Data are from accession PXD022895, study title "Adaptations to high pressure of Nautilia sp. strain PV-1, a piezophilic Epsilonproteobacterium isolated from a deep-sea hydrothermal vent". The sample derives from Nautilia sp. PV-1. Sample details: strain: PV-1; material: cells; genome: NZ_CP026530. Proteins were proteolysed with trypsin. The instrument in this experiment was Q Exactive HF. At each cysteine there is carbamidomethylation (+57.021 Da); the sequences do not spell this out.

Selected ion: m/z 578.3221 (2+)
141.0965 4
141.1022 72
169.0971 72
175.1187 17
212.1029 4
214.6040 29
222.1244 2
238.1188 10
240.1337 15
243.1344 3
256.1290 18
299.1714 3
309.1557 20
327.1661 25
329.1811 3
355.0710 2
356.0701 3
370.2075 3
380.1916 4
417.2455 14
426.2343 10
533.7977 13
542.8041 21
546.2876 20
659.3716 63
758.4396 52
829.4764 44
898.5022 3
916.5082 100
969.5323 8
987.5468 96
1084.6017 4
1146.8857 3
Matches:
1) APASAVLELER, 99%
Precursor error: +0.1 ppm; Cleavages seen: 9 of 10; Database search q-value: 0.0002; Source protein: Small ribosomal subunit protein bS6 (rpsF, B9L5W9); Neutral mass: 1154.630 Da
What each peak is:
141.0965 4 ?
141.1022 72 a2
169.0971 72 b2
175.1187 17 y1
212.1029 4 ?
214.6040 29 ?
222.1244 2 b3-H2O
238.1188 10 PAS-H2O internal
240.1337 15 b3
243.1344 3 LE internal
256.1290 18 PAS internal
299.1714 3 a4
309.1557 20 b4-H2O
327.1661 25 b4
329.1811 3 ASAV internal
355.0710 2 ?
356.0701 3 ?
370.2075 3 ?
380.1916 4 b5-H2O
417.2455 14 y3
426.2343 10 PASAV internal
533.7977 13 y10-H2O 2+
542.8041 21 y10 2+
546.2876 20 y4
659.3716 63 y5
758.4396 52 y6
829.4764 44 y7
898.5022 3 y8-H2O
916.5082 100 y8
969.5323 8 y9-H2O
987.5468 96 y9
1084.6017 4 y10
1146.8857 3 ?